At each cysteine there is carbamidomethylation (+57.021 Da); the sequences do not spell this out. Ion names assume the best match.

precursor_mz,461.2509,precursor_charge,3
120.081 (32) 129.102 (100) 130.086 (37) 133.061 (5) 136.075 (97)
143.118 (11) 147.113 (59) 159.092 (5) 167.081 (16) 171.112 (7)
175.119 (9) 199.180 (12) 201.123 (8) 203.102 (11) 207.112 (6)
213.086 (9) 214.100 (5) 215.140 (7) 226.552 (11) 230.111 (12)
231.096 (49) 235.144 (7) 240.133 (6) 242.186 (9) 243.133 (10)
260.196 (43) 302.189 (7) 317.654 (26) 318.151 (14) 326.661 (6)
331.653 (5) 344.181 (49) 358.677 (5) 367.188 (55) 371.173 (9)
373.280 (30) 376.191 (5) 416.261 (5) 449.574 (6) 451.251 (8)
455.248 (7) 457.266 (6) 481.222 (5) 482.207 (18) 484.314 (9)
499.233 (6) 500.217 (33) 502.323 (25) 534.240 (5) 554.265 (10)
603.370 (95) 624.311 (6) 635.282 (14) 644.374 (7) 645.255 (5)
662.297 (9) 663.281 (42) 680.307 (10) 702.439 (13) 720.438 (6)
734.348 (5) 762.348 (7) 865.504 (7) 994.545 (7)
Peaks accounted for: {"y1-H2O": 129.102, "immonium Y": 136.075, "y5": 603.370, "y1": 147.113, "internal TEL": 344.181, "internal TE": 231.096, "y2": 260.196, "b5-NH3": 663.281, "y1-NH3": 130.086, "b4-NH3": 500.217, "y3": 373.280, "y4": 502.323, "y6": 702.439, "internal TE-CO": 203.102, "internal EL": 243.133, "b5": 680.307, "internal TE-H2O": 213.086, "b3-NH3": 371.173, "y4-H2O": 484.314, "y2-H2O": 242.186, "b5-H2O": 662.297, "internal VT": 201.123, "y7": 865.504, "b6-NH3": 762.348, "internal EL-CO": 215.140, "y8": 994.545, "y5++": 302.189, "parent-H2O+++": 455.248, "internal TELL": 457.266, "b4-H2O": 499.233, "b5-H2O++": 331.653}
Call: QMKEYVTELLK
Match confidence: very high, 99%
Other contenders: none
Chemical formula: C62H104N14O19S
Theoretical neutral mass: 1380.7323 Da
Precursor mass error: -1.0 ppm
Intensity explained: 70%
Taxon: Fervidobacterium pennivorans
Order not fixed by the main ion series: Q1-K3

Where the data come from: Source species: Fervidobacterium pennivorans DSM 9078. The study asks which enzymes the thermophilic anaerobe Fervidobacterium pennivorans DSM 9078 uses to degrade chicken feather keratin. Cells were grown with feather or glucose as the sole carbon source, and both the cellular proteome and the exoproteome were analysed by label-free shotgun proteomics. Sample conditions: strain: DSM 9078; genome: CP003260. For digestion, trypsin was used. Acquisition instrument: Orbitrap Exploris 480.